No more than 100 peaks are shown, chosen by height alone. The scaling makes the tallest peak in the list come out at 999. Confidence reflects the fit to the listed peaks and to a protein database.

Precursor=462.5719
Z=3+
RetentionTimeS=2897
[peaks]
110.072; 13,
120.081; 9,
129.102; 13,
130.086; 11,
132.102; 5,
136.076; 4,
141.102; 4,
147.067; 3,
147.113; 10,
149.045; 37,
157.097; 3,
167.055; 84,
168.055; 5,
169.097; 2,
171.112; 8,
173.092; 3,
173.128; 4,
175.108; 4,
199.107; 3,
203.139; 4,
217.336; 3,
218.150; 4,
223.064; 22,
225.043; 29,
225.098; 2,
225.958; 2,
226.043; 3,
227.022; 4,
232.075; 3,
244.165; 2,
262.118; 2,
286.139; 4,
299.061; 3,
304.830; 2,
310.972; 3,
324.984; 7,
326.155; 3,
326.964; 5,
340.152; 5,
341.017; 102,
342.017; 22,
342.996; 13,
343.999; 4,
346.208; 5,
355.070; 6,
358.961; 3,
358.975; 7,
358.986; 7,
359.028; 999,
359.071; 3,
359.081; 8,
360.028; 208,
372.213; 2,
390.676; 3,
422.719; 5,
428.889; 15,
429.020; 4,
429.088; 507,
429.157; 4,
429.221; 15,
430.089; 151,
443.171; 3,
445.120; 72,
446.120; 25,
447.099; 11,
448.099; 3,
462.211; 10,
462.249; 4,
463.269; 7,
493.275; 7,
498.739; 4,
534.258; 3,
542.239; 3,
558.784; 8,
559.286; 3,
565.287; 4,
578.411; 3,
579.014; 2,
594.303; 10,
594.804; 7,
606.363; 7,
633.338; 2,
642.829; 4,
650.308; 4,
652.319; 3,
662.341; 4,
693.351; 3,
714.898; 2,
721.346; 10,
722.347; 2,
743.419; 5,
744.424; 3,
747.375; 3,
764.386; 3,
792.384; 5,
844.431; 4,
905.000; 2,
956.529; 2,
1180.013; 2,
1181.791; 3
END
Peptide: TPAC[Carbamidomethyl]NVHLFGAAK - 60%; alternatively something unlisted - 40%
Peaks accounted for:
mz,ion
110.072,Imm-H
120.081,Imm-F
129.102,y_1-H2O
130.086,y_1-NH3
147.113,y_1
171.112,a_2
199.107,b_2
218.150,y_2
346.208,y_4
372.213,y_7++
390.676,b_7++
428.889,y_12+++
493.275,y_5
558.784,y_10++
559.286,y_10++ 13C
594.303,y_11++
594.804,y_11++ 13C
606.363,y_6
642.829,y_12++
693.351,precursor++
743.419,y_7
744.424,y_7 13C
956.529,y_9

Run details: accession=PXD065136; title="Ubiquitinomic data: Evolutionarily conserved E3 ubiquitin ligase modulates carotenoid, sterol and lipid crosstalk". Sampled organism(s): Phaffia rhodozyma. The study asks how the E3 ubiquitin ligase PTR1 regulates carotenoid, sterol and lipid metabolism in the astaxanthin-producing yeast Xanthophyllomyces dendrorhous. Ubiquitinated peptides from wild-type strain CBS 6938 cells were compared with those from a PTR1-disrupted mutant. The sample: strain: CBS 6938; genotype: wild type; material: cells; time: 12 h culture; extract: K-ε-GG ubiquitin remnant peptide enrichment. Peptides were generated by digestion with trypsin. Instrument = Q Exactive HF-X; fragmentation = HCD.